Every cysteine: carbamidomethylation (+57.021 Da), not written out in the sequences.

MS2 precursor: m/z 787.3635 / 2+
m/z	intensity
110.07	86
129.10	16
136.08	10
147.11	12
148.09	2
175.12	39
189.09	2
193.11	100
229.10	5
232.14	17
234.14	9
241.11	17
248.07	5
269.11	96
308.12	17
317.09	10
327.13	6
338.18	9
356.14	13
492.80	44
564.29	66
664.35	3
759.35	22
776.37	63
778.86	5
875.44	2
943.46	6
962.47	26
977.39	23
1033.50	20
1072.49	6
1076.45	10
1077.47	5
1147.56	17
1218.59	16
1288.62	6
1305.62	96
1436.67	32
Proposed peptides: {"HMSANASVPDNFQR": "99%"}
Elemental formula: C65H100N22O22S; Precursor error: +1.3 ppm; Intensity explained: 65%; Bond coverage: 10 of 13; Neutral mass: 1572.712 Da; Order not fixed by the main ion series: P9-D10, N11-Q13
Assignments:
immonium H 110.07
y1 175.12
a2 241.11
b2 269.11
int(PDN) 327.13
b3 356.14
y4 564.29
y6-NH3 759.35
y6 776.37
y7 875.44
y8 962.47
y9 1033.50
y10 1147.56
y11 1218.59
y12 1305.62
y13 1436.67

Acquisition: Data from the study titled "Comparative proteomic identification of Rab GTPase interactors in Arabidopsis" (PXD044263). Sample organism: Arabidopsis thaliana. Conditions of this sample: strain: Col-0; material: roots; treatment: naphthyl acetic acid; dose: 5 µM; time: 3 days after treatment (17 days growth); medium: 0.3x Murashige and Skoog, 1% sucrose, liquid; extract: anti-GFP co-immunoprecipitation of crosslinked microsomes. Peptides were generated by digestion with trypsin. Note that the instrument was Q Exactive.